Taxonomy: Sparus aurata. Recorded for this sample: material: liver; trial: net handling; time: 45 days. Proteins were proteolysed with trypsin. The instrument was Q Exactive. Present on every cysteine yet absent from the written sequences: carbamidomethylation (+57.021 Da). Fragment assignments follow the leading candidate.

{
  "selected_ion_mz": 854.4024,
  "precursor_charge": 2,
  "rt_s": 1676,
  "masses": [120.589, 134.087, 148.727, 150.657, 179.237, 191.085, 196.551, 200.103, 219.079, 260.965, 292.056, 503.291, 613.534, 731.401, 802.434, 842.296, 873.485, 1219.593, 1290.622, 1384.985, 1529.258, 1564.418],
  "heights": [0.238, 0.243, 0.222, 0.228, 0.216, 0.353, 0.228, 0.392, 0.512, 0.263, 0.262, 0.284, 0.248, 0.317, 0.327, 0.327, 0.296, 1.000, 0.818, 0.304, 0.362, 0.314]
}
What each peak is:
503.291	y4
731.401	y6 +LD
802.434	y7 +A
873.485	y8 +A
1219.593	y12
1290.622	y13 +A
219.079	b2 +SM
191.085	a2
200.103	internal-AQ
Plausible peptides:
* SMAQASGDSAALDEAKR (prob. 0.90)
Mods: none | Precursor mass error: +0.5 ppm | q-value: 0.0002 | From protein: NODAL modulator 1 (NOMO2, A0A671U6Y2) | Location: 1195-1211 | Taxon: Sparus aurata | Observed mass: 1706.790 Da | Order not fixed by the main ion series: S1-M2, A3-Q4, S6-S9, L12-D13, E14-R17